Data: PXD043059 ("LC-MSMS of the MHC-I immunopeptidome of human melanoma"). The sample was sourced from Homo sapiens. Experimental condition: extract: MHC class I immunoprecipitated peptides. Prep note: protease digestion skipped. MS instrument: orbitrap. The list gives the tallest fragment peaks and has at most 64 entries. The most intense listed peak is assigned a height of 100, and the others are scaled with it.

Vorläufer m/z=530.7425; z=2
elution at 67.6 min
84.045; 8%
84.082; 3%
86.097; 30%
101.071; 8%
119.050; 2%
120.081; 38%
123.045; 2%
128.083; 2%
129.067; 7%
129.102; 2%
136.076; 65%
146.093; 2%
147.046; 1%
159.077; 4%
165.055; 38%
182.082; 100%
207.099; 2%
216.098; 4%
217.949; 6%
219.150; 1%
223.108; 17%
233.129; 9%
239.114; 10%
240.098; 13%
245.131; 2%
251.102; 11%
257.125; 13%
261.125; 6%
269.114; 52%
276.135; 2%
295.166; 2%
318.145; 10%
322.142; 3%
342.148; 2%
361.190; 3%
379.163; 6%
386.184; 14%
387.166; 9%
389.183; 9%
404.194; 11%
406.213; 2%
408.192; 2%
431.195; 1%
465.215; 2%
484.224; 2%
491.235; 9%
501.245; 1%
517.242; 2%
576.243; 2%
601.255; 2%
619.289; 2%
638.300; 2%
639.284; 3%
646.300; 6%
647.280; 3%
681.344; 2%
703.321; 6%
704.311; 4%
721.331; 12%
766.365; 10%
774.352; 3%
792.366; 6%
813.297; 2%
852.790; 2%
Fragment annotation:
- y1+ +Y, 182.082
- y2+ +S, 269.114
- b2+ +QQ, 257.125
- b3+ +F, 404.194
- b4+ +P, 501.245
- b6+ +YG, 721.331
- b7+ +A, 792.366
- y2-H2O+, 251.102
- y3-H2O+, 322.142
- y4-H2O+, 379.163
- y6-H2O+, 639.284
- b2-H2O+, 239.114
- b2-NH3+, 240.098
- b3-H2O+, 386.184
- b3-NH3+, 387.166
- b4-NH3+, 484.224
- b5-H2O+, 646.300
- b5-NH3+, 647.280
- b6-H2O+, 703.321
- b6-NH3+, 704.311
- b7-H2O+, 774.352
- a1+, 101.071
- GA internal, 129.067
- AS internal, 159.077
- GAS internal, 216.098
- PY-CO internal, 233.129
- FP internal, 245.131
- PY internal, 261.125
- QF internal, 276.135
- PYG internal, 318.145
- PYGA internal, 389.183
- FPY internal, 408.192
- FPYG internal, 465.215
- imm Q-NH3, 84.045
- imm F, 120.081
- imm Y, 136.076
Top hit: QQFPYGASY
Assignment confidence: high, 99%
Theoretical neutral mass: 1059.4662 Da
Explained intensity: 75%
Cleavages seen: 6 of 8
Observed mass: 1059.470 Da
Residues the ladder does not order: Y5-G6